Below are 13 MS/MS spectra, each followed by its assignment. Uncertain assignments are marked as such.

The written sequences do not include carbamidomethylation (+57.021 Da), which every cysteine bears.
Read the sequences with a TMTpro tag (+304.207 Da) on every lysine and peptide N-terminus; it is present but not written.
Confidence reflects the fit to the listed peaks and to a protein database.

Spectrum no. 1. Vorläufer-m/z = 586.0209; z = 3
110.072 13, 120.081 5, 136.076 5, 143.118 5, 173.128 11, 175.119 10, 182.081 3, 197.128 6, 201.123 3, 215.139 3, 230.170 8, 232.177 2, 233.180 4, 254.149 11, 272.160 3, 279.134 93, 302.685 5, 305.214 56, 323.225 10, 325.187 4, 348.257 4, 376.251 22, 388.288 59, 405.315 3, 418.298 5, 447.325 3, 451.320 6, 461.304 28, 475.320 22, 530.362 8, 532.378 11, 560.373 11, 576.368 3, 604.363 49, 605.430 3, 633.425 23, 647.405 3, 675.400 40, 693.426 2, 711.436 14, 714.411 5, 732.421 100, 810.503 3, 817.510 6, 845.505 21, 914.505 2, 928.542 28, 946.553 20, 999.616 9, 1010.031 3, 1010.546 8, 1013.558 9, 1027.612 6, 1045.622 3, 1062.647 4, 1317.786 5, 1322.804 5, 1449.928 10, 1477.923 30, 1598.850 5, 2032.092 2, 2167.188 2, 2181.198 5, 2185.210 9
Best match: AVEAGLTVKPY
Confidence: almost certain
Ions assigned:
b5: 732.421
y2: 279.134
intact tag: 305.214
b3: 604.363
b4: 675.400
b9: 1477.923
b7-H2O: 928.542
int. TVK: 633.425
b2: 475.320
b1: 376.251
b6: 845.505
b7: 946.553
y3: 711.436
int. VK: 532.378
int. GLT-H2O: 254.149
int. TV-CO: 173.128
a9: 1449.928
int. KP: 530.362
b8-H2O: 1027.612
int. LT-H2O: 197.128
a6: 817.510
immonium Y: 136.076
b5-H2O: 714.411
a1: 348.257
int. GLT: 272.160
int. LT: 215.139
a3: 576.368
b8: 1045.622
int. TV: 201.123
y1: 182.081
a4: 647.405
y4: 810.503
a2: 447.325
y3-H2O: 693.426

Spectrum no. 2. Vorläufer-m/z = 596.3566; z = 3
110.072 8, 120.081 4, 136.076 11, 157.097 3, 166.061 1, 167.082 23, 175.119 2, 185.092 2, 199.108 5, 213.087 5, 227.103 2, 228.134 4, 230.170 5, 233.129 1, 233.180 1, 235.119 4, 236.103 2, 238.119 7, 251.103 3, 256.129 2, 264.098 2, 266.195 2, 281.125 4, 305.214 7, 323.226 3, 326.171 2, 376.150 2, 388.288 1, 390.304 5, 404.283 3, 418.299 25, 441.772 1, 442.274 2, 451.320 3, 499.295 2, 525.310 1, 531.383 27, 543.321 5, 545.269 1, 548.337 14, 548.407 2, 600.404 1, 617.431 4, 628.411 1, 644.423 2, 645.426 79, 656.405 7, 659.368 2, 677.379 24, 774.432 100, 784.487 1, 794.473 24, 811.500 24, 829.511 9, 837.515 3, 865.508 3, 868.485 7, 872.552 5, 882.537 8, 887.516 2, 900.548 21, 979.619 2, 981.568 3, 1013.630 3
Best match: ILNPSAIPED(-18.01)K
Confidence: highly likely
Ions assigned:
y4: 774.432
b3: 645.426
b2: 531.383
b1: 418.299
y3: 677.379
b5-H2O: 811.500
int. PS-H2O: 167.082
b6: 900.548
y2: 548.337
b5: 829.511
b6-H2O: 882.537
int. PSA-H2O: 238.119
intact tag: 305.214
int. PE-CO: 199.108
a1: 390.304
a6: 872.552
int. LN: 228.134
a3: 617.431
b7: 1013.630
y1: 451.320
int. PS-CO: 157.097
int. PE: 227.103
int. PS: 185.092
y3-H2O: 659.368
y5: 887.516
int. PSA: 256.129

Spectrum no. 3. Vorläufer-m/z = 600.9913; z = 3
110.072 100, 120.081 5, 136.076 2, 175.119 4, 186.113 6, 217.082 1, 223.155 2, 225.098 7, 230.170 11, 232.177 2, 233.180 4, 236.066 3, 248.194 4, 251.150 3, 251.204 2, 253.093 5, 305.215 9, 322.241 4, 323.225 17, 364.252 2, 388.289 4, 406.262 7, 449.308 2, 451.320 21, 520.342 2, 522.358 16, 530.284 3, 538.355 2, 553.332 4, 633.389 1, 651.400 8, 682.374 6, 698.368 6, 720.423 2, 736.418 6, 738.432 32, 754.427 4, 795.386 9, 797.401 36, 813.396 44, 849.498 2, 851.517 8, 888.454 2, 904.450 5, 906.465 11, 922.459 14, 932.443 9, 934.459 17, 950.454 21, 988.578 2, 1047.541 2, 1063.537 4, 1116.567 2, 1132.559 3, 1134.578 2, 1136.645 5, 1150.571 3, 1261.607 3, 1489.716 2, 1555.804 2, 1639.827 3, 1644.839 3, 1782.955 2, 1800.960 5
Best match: TFEDH(+15.99)LSEAK
Confidence: less likely
Ions assigned:
immonium H: 110.072
b4: 797.401
y4: 738.432
b5: 950.454
y1: 451.320
y2: 522.358
a5: 922.459
intact tag: 305.215
b5-H2O: 932.443
y3: 651.400
y5: 851.517
b1: 406.262
b3: 682.374
immonium F: 120.081
p: 1800.960
b2: 553.332
b6: 1063.537
b7-H2O: 1132.559
b7: 1150.571
b8-H2O: 1261.607
y4-H2O: 720.423
int. SE: 217.082
y3-H2O: 633.389

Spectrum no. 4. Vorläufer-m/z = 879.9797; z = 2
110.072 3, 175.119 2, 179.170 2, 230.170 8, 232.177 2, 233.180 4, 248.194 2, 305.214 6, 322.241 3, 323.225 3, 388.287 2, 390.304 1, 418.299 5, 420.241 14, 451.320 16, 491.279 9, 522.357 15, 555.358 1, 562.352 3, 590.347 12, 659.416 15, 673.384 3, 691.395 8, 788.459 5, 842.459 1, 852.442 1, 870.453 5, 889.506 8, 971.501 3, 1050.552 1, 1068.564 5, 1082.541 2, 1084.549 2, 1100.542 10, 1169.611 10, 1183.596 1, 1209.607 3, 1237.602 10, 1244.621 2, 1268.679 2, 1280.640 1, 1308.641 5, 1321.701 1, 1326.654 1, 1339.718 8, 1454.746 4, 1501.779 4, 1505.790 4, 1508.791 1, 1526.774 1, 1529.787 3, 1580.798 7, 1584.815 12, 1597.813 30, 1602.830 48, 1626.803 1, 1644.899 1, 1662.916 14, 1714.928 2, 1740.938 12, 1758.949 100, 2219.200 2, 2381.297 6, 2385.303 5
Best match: none found

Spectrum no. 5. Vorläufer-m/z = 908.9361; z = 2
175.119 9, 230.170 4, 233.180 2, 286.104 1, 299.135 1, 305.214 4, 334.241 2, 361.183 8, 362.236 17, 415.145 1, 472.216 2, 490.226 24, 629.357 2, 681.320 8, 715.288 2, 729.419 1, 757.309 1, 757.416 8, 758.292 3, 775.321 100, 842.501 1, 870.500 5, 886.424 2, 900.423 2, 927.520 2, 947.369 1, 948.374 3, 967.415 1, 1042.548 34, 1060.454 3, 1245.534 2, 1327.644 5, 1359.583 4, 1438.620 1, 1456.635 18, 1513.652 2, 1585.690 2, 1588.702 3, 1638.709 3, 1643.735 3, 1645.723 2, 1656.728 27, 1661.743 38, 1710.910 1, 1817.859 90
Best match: GPP(+15.99)GQIGDP(+15.99)GDEGER
Confidence: more likely than not
Ions assigned:
y7: 775.321
b8: 1042.548
y4: 490.226
b1: 362.236
y1: 175.119
y3: 361.183
b5: 757.416
b6: 870.500
b11: 1327.644
intact tag: 305.214
y7-NH3: 758.292
y10: 1060.454
y12: 1245.534
y4-H2O: 472.216
b7: 927.520
a1: 334.241
b4: 629.357
p-NH3++: 900.423
y9: 947.369
a5: 729.419
y14-NH3: 1438.620
int. GDP(+15.99): 286.104
a6: 842.501
int. P(+15.99)GQ: 299.135
int. P(+15.99)GDE: 415.145
y7-H2O: 757.309

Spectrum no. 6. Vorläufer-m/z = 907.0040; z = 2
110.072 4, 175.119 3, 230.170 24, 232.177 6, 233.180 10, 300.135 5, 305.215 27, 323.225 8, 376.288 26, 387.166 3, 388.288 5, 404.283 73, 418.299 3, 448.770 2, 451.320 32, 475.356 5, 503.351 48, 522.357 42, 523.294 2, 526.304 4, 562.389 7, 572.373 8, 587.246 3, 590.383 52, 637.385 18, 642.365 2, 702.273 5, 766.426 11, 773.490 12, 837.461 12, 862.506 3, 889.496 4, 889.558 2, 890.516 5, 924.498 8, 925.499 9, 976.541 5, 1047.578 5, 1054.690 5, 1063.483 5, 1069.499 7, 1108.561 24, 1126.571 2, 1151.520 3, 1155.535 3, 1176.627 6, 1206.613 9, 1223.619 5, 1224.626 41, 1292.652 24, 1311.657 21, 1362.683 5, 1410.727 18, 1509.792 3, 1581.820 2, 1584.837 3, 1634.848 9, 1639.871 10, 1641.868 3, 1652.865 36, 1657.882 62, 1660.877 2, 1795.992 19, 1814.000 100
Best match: VVSPW(+15.99)SAEDAK
Confidence: highly likely
Ions assigned:
b1: 404.283
b3: 590.383
b2: 503.351
y2: 522.357
y1: 451.320
intact tag: 305.215
a1: 376.288
y9-H2O: 1292.652
y7-H2O: 1108.561
y3: 637.385
y5: 837.461
y4: 766.426
y6 13C: 925.499
y6: 924.498
b3-H2O: 572.373
a3: 562.389
b8: 1176.627
int. PW(+15.99): 300.135
b6: 976.541
b10: 1362.683
a2: 475.356
b7: 1047.578
y8: 1223.619
int. PW(+15.99)SAED: 702.273
int. SPW(+15.99): 387.166
int. PW(+15.99)SAE: 587.246
y7: 1126.571

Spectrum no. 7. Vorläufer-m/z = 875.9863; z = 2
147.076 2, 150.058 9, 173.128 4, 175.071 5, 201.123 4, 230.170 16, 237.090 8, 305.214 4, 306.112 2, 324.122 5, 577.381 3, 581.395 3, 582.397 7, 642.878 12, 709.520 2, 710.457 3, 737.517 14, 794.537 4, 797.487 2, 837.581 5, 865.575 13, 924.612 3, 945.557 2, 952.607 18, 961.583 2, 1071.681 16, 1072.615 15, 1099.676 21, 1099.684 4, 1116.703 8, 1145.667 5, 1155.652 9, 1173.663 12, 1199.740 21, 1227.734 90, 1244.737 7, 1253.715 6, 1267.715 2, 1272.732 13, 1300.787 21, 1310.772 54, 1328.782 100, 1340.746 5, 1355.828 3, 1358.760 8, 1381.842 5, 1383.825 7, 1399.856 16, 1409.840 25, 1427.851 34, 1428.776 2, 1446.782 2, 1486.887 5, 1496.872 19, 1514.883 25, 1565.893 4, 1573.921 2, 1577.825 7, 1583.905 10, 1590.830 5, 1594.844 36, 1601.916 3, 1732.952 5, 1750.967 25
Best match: KGASFQTVSSM
Confidence: almost certain
Ions assigned:
b7: 1328.782
b6: 1227.734
b7-H2O: 1310.772
b8: 1427.851
b8-H2O: 1409.840
b9: 1514.883
p: 1750.967
a6: 1199.740
a7: 1300.787
b5: 1099.676
b9-H2O: 1496.872
b4: 952.607
a8: 1399.856
a5: 1071.681
b1: 737.517
b3: 865.575
b10-H2O: 1583.905
y1: 150.058
y2: 237.090
int. SS: 175.071
a9: 1486.887
a3: 837.581
y3: 324.122
b2: 794.537
intact tag: 305.214
int. TV-CO: 173.128
int. TV: 201.123
b10: 1601.916
a4: 924.612
a1: 709.520
y3-H2O: 306.112
a10: 1573.921
int. SS-CO: 147.076

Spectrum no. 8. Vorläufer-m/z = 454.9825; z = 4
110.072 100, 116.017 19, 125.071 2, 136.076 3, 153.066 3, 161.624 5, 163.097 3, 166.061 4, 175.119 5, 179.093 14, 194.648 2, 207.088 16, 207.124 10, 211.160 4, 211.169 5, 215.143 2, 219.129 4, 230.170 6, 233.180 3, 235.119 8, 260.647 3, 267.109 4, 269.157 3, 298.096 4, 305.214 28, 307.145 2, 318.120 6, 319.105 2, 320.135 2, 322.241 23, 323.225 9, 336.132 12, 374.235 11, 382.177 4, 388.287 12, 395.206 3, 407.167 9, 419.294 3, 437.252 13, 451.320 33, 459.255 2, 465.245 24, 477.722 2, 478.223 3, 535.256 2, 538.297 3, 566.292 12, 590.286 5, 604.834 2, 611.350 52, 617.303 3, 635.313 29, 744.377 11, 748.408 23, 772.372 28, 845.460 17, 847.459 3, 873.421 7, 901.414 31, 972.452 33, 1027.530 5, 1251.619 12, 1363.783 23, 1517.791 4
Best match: CTS(-18.01)HEAPHCK
Confidence: highly likely
Ions assigned:
immonium H: 110.072
y2: 611.350
b6: 972.452
y1: 451.320
b5: 901.414
b3: 635.313
b4: 772.372
intact tag: 305.214
b1: 465.245
y3: 748.408
y4: 845.460
int. S(-18.01)H: 207.088
int. S(-18.01)H-CO: 179.093
a1: 437.252
b2: 566.292
int. S(-18.01)HE: 336.132
y8: 1251.619
a4: 744.377
int. PH-CO: 207.124
int. S(-18.01)HEA: 407.167
int. PH: 235.119
a5: 873.421
int. S(-18.01)HE-H2O: 318.120
y6-H2O: 1027.530
int. HE: 267.109
int. HC: 298.096
b3-H2O: 617.303
a2: 538.297
b7++: 535.256
b6-H2O++: 477.722

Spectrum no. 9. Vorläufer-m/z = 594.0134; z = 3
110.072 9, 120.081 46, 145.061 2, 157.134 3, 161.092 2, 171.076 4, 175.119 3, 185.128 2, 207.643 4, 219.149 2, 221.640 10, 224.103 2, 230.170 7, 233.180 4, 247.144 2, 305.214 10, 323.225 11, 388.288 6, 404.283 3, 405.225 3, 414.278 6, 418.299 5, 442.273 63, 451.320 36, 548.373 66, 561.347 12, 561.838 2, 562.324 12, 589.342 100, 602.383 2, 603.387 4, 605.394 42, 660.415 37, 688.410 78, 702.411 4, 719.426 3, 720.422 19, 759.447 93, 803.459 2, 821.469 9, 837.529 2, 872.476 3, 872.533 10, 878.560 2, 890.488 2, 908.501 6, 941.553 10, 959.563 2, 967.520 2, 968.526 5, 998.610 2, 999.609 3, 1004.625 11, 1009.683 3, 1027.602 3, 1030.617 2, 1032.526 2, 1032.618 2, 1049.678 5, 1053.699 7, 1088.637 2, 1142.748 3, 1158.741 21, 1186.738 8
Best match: HFVALSTN(+0.98)GPK
Confidence: almost certain
Ions assigned:
b2: 589.342
b4: 759.447
b3: 688.410
y2: 548.373
b1: 442.273
immonium F: 120.081
y3: 605.394
a3: 660.415
y1: 451.320
y4: 720.422
a2: 561.347
intact tag: 305.214
b6-H2O: 941.553
b5: 872.533
b1++: 221.640
y5: 821.469
immonium H: 110.072
a1: 414.278
y6: 908.501
y4-H2O: 702.411
int. AL-CO: 157.134
b6: 959.563
y6-H2O: 890.488
int. FV-CO: 219.149
int. AL: 185.128
int. FV: 247.144
y5-H2O: 803.459

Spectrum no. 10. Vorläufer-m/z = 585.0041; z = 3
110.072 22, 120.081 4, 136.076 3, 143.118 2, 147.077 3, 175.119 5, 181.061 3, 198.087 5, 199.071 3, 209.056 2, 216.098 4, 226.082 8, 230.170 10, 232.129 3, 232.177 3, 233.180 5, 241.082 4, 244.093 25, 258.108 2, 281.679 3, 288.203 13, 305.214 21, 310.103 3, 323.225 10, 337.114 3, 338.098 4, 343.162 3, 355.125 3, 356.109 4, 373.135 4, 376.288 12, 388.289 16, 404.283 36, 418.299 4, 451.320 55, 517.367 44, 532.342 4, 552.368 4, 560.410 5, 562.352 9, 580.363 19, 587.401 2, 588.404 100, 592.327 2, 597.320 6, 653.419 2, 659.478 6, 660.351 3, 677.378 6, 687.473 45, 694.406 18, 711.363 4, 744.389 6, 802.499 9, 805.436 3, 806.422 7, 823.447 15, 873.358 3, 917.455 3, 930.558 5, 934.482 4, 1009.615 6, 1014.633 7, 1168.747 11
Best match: VLAVN(+0.98)QENEK
Confidence: highly likely
Ions assigned:
b3: 588.404
y1: 451.320
b4: 687.473
b2: 517.367
b1: 404.283
int. N(+0.98)Q: 244.093
intact tag: 305.214
y2: 580.363
y3: 694.406
y4: 823.447
a1: 376.288
b5: 802.499
y2-H2O: 562.352
y4-NH3: 806.422
a4: 659.478
y3-NH3: 677.378
a3: 560.410
b6: 930.558
int. N(+0.98)Q-CO: 216.098
int. N(+0.98)QE: 373.135
y5-NH3: 934.482
y4-H2O: 805.436
y2-H2O++: 281.679
int. N(+0.98)QE-H2O: 355.125
int. VN(+0.98)Q: 343.162
int. QE: 258.108

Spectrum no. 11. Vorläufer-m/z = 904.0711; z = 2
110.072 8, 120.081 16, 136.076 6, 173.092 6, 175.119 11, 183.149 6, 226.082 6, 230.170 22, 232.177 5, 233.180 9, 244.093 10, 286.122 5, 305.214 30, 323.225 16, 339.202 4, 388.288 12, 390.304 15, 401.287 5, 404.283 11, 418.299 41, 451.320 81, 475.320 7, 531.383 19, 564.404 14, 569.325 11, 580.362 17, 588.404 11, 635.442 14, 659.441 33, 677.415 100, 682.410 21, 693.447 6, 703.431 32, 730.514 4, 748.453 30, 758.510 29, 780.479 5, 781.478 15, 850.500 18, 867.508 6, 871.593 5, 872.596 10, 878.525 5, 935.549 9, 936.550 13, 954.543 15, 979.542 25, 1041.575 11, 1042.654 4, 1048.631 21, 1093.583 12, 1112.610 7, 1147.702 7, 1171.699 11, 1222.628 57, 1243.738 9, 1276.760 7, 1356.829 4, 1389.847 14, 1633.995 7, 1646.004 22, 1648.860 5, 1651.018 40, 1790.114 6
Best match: ILQVLGNEALK at M+1
Confidence: almost certain
Ions assigned:
y1: 451.320
b1: 418.299
b3: 659.441
intact tag: 305.214
b4: 758.510
y7: 1048.631
b2: 531.383
a1: 390.304
y2: 564.404
y3: 635.442
y6 13C: 936.550
b8: 1171.699
b5 13C: 872.596
y6: 935.549
y8: 1147.702
y5: 878.525
b5: 871.593
b7: 1042.654
a4: 730.514

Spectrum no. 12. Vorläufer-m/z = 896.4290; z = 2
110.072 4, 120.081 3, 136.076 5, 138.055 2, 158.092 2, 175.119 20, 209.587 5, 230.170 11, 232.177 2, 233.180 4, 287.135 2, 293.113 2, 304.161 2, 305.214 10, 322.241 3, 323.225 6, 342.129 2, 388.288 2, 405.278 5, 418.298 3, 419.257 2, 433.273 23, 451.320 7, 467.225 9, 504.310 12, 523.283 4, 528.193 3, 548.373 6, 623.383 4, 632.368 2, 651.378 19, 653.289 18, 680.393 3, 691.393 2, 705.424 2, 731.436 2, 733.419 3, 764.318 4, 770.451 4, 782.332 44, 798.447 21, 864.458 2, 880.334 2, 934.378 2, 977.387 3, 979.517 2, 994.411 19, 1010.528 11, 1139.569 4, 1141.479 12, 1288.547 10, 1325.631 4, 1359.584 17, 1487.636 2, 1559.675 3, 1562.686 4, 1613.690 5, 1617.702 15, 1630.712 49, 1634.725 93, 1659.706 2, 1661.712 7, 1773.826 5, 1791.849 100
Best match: QAFFPDEGEYQ(+0.98)R
Confidence: almost certain
Ions assigned:
p: 1791.849
y6: 782.332
b1: 433.273
b4: 798.447
y1: 175.119
y8: 994.411
b3: 651.378
y5: 653.289
y11: 1359.584
y9: 1141.479
b2: 504.310
b6: 1010.528
intact tag: 305.214
y10: 1288.547
y3: 467.225
immonium Y: 136.076
a1: 405.278
a4: 770.451
b9: 1325.631
y6-H2O: 764.318
b7: 1139.569
a3: 623.383
int. PDEGE: 528.193
y8-NH3: 977.387
immonium F: 120.081
y7-NH3: 880.334
int. PDE: 342.129
y2: 304.161
y1-NH3: 158.092
int. EY: 293.113
y2-NH3: 287.135

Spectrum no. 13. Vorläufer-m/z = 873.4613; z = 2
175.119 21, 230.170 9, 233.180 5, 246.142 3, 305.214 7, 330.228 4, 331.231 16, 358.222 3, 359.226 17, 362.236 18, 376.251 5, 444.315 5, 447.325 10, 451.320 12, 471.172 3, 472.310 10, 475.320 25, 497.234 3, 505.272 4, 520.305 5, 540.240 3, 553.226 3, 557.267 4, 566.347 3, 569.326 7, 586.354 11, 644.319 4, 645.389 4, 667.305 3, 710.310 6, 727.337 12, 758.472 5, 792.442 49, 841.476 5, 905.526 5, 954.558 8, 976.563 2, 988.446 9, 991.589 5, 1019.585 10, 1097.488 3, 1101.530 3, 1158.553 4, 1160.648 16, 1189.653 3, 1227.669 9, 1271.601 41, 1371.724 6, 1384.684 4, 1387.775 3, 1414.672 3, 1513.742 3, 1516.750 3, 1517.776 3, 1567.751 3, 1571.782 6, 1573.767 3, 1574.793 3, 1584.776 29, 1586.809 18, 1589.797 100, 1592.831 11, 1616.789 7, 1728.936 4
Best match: GLP(+15.99)GIGGFP(+15.99)GPP(+15.99)GDR
Confidence: more likely than not
Ions assigned:
y13: 1271.601
b2: 475.320
y1: 175.119
b1: 362.236
y7: 727.337
b8: 1019.585
a2: 447.325
y10: 988.446
intact tag: 305.214
y7-NH3: 710.310
a8: 991.589
b5: 758.472
y5: 557.267
b4: 645.389
y14: 1384.684
y12: 1158.553
y5-NH3: 540.240
b10: 1189.653
y11: 1101.530
int. P(+15.99)GPP(+15.99)GD: 553.226

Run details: Taxonomy: Python bivittatus. Enzyme used for proteolysis: trypsin. Acquisition was done on Q Exactive HF-X. Multiply charged fragments may be listed at their singly charged m/z, since the data were charge-deconvoluted.